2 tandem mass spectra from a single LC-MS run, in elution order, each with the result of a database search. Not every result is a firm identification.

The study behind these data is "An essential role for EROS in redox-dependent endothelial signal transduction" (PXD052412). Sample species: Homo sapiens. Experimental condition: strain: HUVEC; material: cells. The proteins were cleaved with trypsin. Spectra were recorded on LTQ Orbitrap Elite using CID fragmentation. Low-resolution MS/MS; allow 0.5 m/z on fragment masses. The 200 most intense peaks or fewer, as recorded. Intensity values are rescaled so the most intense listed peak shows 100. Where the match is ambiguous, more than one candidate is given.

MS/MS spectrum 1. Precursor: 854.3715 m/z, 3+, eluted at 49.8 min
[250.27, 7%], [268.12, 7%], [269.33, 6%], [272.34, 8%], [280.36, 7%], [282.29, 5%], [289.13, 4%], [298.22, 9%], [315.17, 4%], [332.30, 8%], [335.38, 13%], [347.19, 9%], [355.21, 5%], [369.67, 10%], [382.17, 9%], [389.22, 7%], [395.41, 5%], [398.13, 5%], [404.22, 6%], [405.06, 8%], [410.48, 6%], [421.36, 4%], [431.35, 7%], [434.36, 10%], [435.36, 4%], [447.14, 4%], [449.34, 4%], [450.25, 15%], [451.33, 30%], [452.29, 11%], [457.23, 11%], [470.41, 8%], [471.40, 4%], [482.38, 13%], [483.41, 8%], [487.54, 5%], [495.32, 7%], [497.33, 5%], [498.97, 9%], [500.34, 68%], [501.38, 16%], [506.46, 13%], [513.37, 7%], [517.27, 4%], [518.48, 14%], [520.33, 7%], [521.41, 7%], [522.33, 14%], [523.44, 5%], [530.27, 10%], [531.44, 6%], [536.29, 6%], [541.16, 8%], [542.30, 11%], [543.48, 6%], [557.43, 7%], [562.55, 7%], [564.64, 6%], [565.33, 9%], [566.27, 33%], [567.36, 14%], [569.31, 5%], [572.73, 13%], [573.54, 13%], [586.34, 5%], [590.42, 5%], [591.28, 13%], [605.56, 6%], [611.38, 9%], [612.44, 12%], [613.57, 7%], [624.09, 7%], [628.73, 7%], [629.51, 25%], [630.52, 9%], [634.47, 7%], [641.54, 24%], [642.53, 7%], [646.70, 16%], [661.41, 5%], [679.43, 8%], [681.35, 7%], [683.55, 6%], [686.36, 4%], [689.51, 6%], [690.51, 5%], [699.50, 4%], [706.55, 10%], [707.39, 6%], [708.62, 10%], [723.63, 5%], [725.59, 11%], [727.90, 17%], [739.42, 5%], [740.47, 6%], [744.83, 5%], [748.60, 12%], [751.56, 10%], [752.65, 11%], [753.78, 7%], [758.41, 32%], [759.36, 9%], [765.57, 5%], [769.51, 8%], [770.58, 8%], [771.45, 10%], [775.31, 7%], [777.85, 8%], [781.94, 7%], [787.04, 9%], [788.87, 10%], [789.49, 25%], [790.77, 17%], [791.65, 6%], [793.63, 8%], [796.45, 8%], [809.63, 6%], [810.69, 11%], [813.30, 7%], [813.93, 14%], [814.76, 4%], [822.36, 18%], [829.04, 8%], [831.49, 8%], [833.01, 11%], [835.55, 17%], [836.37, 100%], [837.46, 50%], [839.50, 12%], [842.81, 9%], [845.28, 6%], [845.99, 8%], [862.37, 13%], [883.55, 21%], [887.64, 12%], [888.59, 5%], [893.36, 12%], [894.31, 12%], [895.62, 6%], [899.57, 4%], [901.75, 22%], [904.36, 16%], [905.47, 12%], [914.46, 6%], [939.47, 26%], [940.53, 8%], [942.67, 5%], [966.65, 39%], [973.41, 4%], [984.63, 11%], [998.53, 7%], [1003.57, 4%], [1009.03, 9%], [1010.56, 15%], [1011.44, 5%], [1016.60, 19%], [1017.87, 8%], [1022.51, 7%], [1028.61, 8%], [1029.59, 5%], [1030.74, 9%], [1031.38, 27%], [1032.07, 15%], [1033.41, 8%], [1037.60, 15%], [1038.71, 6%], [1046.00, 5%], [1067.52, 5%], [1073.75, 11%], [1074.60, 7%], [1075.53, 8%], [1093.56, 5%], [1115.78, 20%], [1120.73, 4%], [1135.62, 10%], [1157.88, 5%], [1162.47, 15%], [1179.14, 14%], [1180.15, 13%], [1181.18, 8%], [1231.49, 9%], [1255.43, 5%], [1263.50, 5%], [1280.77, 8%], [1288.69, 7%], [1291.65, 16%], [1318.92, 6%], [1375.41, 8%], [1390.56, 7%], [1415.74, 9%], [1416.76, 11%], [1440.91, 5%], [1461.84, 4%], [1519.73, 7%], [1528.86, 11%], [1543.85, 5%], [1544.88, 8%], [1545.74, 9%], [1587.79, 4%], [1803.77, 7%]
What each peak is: y3 +QGK at 332.30; y5 +PA at 500.34; y6 +E at 629.51; y7 +E at 758.41; y8 +E at 887.64; y9 +E at 1016.60; y10++ +E at 573.54; y14++ at 831.49; b3 +ALS at 272.34; b6 +QAA at 542.30; b7 +V at 641.54; b8 +E at 770.58; b9 +E at 899.57; b10 +E at 1028.61; b13 +EEE at 1415.74; b13++ at 708.62; b14 +E at 1544.88; b17++ +EEE at 966.65; b18++ +E at 1031.38; b21++ +PAQ at 1179.14; y5-H2O at 482.38; y6-H2O at 611.38; y6-NH3 at 612.44; y5 M+1 at 501.38; y6 M+1 at 630.52; b7 M+1 at 642.53; y7 M+1 at 759.36; y8 M+1 at 888.59; b10 M+1 at 1029.59; b14 M+1 at 1545.74
Sequences that fit:
1. ALSQAAVEEEEEEEEEEEPAQGK as its M+1 isotope (0.85)
2. other (0.15)
Mods: none | Theoretical neutral mass: 2559.0984 Da | Neutral mass: 2560.093 Da (M+1 peak) | Order not shown by the fragments: A1-S3, Q4-A6, P19-A20, G22-K23

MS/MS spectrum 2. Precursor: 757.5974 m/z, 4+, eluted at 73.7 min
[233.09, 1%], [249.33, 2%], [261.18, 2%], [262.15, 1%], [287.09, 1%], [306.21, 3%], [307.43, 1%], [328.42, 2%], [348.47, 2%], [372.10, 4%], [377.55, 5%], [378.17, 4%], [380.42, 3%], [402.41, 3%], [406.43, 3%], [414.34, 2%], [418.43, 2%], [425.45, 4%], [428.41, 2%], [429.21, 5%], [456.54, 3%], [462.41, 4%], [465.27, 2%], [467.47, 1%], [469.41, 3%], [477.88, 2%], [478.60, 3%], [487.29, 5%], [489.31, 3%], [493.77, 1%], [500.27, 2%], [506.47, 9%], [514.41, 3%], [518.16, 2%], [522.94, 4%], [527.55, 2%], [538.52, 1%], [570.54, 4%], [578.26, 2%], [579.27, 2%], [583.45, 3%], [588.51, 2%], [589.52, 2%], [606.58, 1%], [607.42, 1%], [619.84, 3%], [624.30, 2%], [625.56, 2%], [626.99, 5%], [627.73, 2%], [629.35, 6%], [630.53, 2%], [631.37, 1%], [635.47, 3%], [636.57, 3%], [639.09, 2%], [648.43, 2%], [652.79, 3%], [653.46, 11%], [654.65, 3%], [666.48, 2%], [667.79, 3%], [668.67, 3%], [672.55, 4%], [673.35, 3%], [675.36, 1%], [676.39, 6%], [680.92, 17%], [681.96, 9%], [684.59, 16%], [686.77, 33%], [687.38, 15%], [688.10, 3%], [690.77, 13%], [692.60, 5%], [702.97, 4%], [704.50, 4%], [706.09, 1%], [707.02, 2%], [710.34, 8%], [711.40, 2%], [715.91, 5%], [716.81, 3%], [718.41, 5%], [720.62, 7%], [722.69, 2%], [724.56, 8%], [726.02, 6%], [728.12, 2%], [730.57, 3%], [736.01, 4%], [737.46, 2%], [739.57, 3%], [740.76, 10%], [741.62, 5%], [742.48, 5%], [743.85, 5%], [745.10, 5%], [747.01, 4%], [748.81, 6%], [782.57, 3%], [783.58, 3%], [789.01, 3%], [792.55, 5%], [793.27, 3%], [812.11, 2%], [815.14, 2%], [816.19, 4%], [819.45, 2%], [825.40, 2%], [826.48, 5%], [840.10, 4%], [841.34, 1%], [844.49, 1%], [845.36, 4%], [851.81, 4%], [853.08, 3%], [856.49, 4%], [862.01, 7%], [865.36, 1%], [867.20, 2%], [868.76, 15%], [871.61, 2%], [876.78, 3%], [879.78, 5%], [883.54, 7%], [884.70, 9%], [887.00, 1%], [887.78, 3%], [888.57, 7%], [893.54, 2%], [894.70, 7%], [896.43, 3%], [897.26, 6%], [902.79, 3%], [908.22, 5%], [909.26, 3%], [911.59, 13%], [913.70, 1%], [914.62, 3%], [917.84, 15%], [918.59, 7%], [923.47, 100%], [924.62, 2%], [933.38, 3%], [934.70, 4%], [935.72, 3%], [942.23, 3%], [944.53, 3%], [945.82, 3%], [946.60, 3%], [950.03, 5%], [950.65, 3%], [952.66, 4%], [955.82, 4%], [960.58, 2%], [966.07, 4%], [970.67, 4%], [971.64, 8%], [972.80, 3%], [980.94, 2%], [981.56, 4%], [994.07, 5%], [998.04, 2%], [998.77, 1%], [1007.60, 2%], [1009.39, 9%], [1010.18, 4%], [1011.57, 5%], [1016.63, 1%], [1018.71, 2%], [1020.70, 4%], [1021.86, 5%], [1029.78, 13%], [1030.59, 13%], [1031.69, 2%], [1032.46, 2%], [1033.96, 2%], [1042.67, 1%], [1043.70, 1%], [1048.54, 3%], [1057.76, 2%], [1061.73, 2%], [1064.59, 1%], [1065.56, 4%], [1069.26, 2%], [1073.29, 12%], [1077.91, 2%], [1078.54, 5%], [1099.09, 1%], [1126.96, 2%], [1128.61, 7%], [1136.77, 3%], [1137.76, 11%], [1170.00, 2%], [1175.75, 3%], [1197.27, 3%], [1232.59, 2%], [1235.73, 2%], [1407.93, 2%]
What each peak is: y2 +MR at 306.21; y5 +M[Oxidation]EA at 653.46; y17++ at 1029.78; y17+++ at 686.77; y24+++ at 923.47; b2 +FL at 261.18; b8 at 856.49; b13++ at 690.77; b18++ at 1009.39; b19++ +Q at 1073.29; b20++ +E at 1137.76; b23+++ +TM[Oxidation]E at 884.70; y8++ or y4 at 506.47; y5 M+1 at 654.65
Sequences that fit:
1. FLSNGHVTIPGQ[Deamidated]QDKDMFQETM[Oxidation]EAMR (0.35)
2. FLSN[Deamidated]GHVTIPGQQDKDMFQETM[Oxidation]EAMR (0.35)
3. FLSNGHVTIPGQ[Deamidated]QDKDMFQETMEAM[Oxidation]R (0.10)
4. FLSNGHVTIPGQQ[Deamidated]DKDMFQETM[Oxidation]EAMR (0.10)
Too few site-determining ions to place the modification firmly.
Neutral mass: 3026.360 Da